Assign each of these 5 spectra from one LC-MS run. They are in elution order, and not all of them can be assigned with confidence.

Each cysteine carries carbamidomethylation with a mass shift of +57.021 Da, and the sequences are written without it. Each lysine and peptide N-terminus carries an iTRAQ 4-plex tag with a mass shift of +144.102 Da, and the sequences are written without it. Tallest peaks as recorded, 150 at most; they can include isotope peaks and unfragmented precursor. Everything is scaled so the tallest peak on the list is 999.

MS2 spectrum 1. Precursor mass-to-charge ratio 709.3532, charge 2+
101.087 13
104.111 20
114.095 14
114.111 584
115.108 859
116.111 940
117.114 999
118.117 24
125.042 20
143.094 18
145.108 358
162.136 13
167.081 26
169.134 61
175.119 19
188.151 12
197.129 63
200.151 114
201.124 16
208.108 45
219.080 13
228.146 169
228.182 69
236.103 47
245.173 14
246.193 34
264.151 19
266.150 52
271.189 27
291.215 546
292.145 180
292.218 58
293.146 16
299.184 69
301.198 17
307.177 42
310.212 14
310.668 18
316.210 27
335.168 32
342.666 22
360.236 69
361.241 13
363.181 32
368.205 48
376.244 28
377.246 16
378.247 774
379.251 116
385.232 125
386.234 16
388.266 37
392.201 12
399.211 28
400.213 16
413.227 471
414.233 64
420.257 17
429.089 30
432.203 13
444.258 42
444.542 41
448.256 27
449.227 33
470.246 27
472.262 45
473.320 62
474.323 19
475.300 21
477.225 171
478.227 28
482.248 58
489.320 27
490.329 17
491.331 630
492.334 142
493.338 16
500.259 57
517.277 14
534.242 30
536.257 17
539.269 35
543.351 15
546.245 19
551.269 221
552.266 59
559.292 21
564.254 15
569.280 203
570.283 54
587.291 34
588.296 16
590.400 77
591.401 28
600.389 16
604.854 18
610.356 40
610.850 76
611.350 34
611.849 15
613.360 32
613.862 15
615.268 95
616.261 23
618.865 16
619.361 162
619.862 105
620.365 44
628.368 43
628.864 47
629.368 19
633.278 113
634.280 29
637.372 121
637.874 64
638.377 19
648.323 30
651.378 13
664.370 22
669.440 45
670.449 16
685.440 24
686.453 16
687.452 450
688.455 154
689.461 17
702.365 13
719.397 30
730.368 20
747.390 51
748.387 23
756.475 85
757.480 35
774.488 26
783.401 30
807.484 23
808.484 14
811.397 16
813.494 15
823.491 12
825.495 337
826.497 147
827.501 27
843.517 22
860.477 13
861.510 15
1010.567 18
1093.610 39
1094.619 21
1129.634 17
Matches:
1) M[+15.9949]ANSS[+79.9663]PVLSK: good
2) M[+15.9949]ANS[+79.9663]SPVLSK: speculative
Molecular formula: C51[13C]6H101N14[15N]2O21PS
Calculated mass: 1416.6928 Da
Assigned peaks for the leading candidate:
  291.215 y1+
  378.247 y2+
  491.331 y3+
  590.400 y4+
  687.452 y5+
  292.145 b1+
  363.181 b2+
  477.225 b3+
  564.254 b4+
  360.236 y2-H2O+
  473.320 y3-H2O+
  669.440 y5-H2O+
  756.475 y6-H3PO4+
  299.184 b2-CH4SO+
  413.227 b3-CH4SO+
  500.259 b4-CH4SO+
  546.245 b4-H2O+
  633.278 b5-H3PO4+
  264.151 a1+
  449.227 a3+
  169.134 internal PV-CO
  197.129 internal PV
  201.124 internal LS
  310.212 internal PVL
  145.108 intact tag
  114.111 reporter
  115.108 reporter
  116.111 reporter
  117.114 reporter
  118.117 reporter 13C
  292.218 y1+ 13C
  293.146 b1+ 13C
  361.241 y2-H2O+ 13C
  379.251 y2+ 13C
  414.233 b3-CH4SO+ 13C
  474.323 y3-H2O+ 13C
  478.227 b3+ 13C
  492.334 y3+ 13C
  493.338 y3+ 13C2
  591.401 y4+ 13C
  634.280 b5-H3PO4+ 13C
  670.449 y5-H2O+ 13C
  688.455 y5+ 13C
  689.461 y5+ 13C2
  757.480 y6-H3PO4+ 13C

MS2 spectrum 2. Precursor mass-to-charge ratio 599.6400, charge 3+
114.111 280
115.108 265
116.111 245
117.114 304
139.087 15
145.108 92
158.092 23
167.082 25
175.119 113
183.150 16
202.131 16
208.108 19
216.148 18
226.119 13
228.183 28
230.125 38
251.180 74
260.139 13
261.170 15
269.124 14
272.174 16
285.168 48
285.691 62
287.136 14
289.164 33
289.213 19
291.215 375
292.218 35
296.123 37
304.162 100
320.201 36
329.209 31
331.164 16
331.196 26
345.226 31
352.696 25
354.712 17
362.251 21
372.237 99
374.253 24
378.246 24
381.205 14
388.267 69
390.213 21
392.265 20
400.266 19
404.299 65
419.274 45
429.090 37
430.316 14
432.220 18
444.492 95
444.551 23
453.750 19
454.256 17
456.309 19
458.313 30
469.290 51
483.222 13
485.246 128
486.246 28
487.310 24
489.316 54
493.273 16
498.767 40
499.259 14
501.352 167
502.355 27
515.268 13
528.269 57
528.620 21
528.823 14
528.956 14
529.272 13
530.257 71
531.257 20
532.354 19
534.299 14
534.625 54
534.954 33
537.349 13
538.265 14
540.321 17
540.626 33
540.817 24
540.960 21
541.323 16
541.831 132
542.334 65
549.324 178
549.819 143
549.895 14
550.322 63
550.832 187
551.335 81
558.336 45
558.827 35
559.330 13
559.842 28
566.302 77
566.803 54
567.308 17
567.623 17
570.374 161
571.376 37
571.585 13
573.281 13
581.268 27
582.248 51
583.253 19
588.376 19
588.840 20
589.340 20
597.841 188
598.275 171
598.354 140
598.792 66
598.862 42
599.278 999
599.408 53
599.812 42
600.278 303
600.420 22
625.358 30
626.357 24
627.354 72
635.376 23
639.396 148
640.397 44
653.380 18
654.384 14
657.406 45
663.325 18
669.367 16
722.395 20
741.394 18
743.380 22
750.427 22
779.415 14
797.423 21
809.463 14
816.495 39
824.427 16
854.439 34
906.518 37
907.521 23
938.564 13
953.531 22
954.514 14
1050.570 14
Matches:
1) INPPSSGGTSSS[+79.9663]PIK: good
2) INPPSSGGTSS[+79.9663]SPIK: speculative
Molecular formula: C68[13C]6H126N19[15N]2O28P
Calculated mass: 1795.8961 Da
Assigned peaks for the leading candidate:
  291.215 y1+
  404.299 y2+
  501.352 y3+
  251.180 y3++
  372.237 b2+
  469.290 b3+
  653.380 b5+
  797.423 b7+
  570.374 y4-H3PO4+
  285.691 y4-H3PO4++
  657.406 y5-H3PO4+
  329.209 y5-H3PO4++
  722.395 b6-H2O+
  779.415 b7-H2O+
  483.222 internal PPSSGG
  145.108 intact tag
  114.111 reporter
  115.108 reporter
  116.111 reporter
  117.114 reporter
  292.218 y1+ 13C
  502.355 y3+ 13C
  571.376 y4-H3PO4+ 13C
  654.384 b5+ 13C

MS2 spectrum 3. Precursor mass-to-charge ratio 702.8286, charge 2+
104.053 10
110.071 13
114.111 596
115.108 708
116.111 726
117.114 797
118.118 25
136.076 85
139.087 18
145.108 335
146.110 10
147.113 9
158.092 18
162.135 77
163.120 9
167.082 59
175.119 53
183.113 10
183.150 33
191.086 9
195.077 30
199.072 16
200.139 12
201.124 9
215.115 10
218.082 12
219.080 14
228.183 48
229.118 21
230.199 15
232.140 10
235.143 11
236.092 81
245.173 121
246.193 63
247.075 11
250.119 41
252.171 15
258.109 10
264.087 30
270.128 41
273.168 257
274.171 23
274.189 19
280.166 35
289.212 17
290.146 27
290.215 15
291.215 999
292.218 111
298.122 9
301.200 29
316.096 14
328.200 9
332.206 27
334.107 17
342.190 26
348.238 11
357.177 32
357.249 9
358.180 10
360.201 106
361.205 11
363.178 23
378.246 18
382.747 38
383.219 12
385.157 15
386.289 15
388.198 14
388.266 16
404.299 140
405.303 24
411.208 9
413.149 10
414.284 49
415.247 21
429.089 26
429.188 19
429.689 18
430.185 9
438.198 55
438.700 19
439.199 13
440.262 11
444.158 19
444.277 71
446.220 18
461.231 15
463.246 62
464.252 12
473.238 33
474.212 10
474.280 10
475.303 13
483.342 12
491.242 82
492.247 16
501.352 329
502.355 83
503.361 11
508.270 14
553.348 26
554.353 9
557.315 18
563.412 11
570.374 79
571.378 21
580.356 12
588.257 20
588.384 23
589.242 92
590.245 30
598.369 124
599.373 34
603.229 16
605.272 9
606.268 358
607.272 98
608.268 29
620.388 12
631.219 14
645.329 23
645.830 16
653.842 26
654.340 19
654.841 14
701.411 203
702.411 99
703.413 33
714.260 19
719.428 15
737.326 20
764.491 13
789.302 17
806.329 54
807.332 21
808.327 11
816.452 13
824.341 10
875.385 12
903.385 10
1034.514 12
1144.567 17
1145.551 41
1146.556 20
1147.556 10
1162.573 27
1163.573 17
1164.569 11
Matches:
1) QSMDMS[+79.9663]PIK: firm
Molecular formula: C50[13C]6H98N13[15N]2O20PS2
Calculated mass: 1403.6434 Da
Assigned peaks:
  291.215 y1+
  404.299 y2+
  501.352 y3+
  273.168 b1+
  360.201 b2+
  491.242 b3+
  606.268 b4+
  274.189 y1-NH3+
  386.289 y2-H2O+
  483.342 y3-H2O+
  570.374 y4-H3PO4+
  1034.514 y8-H3PO4+
  342.190 b2-H2O+
  474.212 b3-NH3+
  588.257 b4-H2O+
  589.242 b4-NH3+
  806.329 b6-H3PO4+
  903.385 b7-H3PO4+
  245.173 a1+
  332.206 a2+
  463.246 a3+
  653.842 precursor-H3PO4++
  191.086 internal SM-CO
  219.080 internal SM
  247.075 internal MD
  316.096 internal SMD-H2O
  334.107 internal SMD
  104.053 immonium M
  145.108 intact tag
  114.111 reporter
  115.108 reporter
  116.111 reporter
  117.114 reporter
  118.118 reporter 13C
  146.110 intact tag 13C
  274.171 b1+ 13C
  292.218 y1+ 13C
  361.205 b2+ 13C
  405.303 y2+ 13C
  464.252 a3+ 13C
  492.247 b3+ 13C
  502.355 y3+ 13C
  503.361 y3+ 13C2
  571.378 y4-H3PO4+ 13C
  590.245 b4-NH3+ 13C
  607.272 b4+ 13C
  654.340 precursor-H3PO4++ 13C
  654.841 precursor-H3PO4++ 13C2
  807.332 b6-H3PO4+ 13C

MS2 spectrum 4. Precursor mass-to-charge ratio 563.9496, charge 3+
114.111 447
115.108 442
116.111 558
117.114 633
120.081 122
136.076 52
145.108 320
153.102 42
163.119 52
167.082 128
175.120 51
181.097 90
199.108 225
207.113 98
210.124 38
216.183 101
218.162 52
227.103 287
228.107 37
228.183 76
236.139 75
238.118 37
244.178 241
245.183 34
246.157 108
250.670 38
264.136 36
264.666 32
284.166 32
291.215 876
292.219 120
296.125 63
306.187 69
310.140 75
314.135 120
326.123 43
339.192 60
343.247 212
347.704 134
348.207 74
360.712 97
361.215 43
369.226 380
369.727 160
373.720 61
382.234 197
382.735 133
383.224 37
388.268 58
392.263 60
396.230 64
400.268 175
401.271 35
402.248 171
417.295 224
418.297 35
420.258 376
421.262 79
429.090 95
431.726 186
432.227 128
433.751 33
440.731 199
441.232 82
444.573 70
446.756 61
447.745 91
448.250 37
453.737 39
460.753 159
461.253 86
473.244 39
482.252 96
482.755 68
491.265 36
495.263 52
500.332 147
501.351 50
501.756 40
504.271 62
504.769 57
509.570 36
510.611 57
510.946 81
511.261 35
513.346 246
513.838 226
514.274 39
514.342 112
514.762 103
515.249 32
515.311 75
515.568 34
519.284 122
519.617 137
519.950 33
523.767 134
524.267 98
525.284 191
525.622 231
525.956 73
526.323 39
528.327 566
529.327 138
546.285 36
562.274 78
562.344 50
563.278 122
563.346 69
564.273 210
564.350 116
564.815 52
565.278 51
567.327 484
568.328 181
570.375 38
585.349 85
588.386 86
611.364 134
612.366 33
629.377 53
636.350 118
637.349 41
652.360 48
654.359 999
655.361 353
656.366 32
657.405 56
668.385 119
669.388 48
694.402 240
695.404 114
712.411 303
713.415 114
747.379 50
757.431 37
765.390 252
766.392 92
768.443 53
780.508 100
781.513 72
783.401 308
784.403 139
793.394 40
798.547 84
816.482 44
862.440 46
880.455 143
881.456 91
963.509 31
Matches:
1) VVGQTT[+79.9663]PESFEK: good
Molecular formula: C66[13C]6H117N16[15N]2O26P
Calculated mass: 1688.8266 Da
Assigned peaks:
  291.215 y1+
  420.258 y2+
  567.327 y3+
  284.166 y3++
  654.359 y4+
  783.401 y5+
  880.455 y6+
  440.731 y6++
  244.178 b1+
  343.247 b2+
  400.268 b3+
  528.327 b4+
  629.377 b5+
  402.248 y2-H2O+
  636.350 y4-H2O+
  765.390 y5-H2O+
  862.440 y6-H2O+
  431.726 y6-H2O++
  482.252 y7-H3PO4++
  611.364 b5-H2O+
  712.411 b6-H3PO4+
  216.183 a1+
  500.332 a4+
  199.108 internal PE-CO
  227.103 internal PE
  296.125 internal PES-H2O
  314.135 internal PES
  120.081 immonium F
  145.108 intact tag
  114.111 reporter
  115.108 reporter
  116.111 reporter
  117.114 reporter
  228.107 internal PE 13C
  245.183 b1+ 13C
  292.219 y1+ 13C
  401.271 b3+ 13C
  421.262 y2+ 13C
  432.227 y6-H2O++ 13C
  441.232 y6++ 13C
  482.755 y7-H3PO4++ 13C
  529.327 b4+ 13C
  568.328 y3+ 13C
  612.366 b5-H2O+ 13C
  637.349 y4-H2O+ 13C
  655.361 y4+ 13C
  656.366 y4+ 13C2
  713.415 b6-H3PO4+ 13C
  766.392 y5-H2O+ 13C
  784.403 y5+ 13C
  881.456 y6+ 13C

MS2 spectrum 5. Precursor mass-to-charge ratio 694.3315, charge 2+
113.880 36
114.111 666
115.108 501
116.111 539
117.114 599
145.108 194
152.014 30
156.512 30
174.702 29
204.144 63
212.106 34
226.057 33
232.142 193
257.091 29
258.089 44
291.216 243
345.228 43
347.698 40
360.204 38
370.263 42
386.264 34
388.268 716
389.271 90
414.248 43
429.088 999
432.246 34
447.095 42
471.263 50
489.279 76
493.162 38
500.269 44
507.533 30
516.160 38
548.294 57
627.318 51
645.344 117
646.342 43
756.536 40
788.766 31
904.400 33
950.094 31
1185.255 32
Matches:
1) SLSGSS[+79.9663]PCPK: fair
2) SLSGS[+79.9663]SPCPK: speculative
3) SLS[+79.9663]GSSPCPK: speculative
Assigned peaks for the leading candidate:
  291.216 y1+
  388.268 y2+
  548.294 y3+
  232.142 b1+
  345.228 b2+
  489.279 b4+
  414.248 b3-H2O+
  471.263 b4-H2O+
  204.144 a1+
  258.089 internal PC
  145.108 intact tag
  114.111 reporter
  115.108 reporter
  116.111 reporter
  117.114 reporter
  389.271 y2+ 13C

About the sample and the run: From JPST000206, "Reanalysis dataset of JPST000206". Sample from Homo sapiens. Quantitative phosphoproteomics comparing a metastatic clone of the colorectal cancer cell line HCT116 with its non-metastatic parent clone. Recorded for this sample: strain: HCT116; material: cells; extract: IMAC phosphopeptide enrichment; itraq mix: metastatic clone (116, 117) and non-metastatic parent clone (114, 115). Enzymatic digestion was performed using trypsin. Instrument: LTQ Orbitrap Velos.